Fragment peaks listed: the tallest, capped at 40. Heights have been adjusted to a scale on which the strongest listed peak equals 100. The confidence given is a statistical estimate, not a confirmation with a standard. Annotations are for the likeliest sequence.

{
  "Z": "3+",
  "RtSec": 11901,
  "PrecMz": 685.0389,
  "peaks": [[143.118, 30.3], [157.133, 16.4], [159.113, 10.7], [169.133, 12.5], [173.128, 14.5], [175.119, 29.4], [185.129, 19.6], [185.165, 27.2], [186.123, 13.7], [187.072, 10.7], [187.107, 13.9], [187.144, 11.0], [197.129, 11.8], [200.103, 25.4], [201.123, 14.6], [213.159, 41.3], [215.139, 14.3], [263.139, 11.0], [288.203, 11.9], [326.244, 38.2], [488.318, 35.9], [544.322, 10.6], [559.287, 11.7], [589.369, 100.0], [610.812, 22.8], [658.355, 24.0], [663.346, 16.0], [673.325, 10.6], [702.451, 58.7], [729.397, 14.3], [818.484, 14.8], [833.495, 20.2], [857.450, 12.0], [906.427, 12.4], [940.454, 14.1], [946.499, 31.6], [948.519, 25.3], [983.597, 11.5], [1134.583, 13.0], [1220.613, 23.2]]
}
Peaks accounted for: y1 +R = 175.119, y2 +L = 288.203, y4 +TV = 488.318, y5 +T = 589.369, y6 +L = 702.451, y7 +M = 833.495, y8 +D = 948.519, y10 +GE = 1134.583, b2 +LA = 185.129, b7 = 818.484, b11 = 1220.613, b11²⁺ = 610.812, y10-NH3²⁺ = 559.287, a2 = 157.133, internal TV-CO = 173.128, internal VL-CO = 185.165, internal GE = 187.072, internal LT-CO = 187.144, internal LT-H2O = 197.129, internal TV = 201.123, internal VL = 213.159, internal LT = 215.139
Ranking:
1) LALK(cam)TSFTGEDMLTTVLR: weak
Neutral mass: 2052.095 Da

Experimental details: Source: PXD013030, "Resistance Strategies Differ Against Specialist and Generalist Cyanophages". Conditions of this sample: organism: Synechococcus; treatment: cyanophage infection. Peptides were produced with trypsin as the protease. The spectra come from Q Exactive, and fragmentation was by HCD.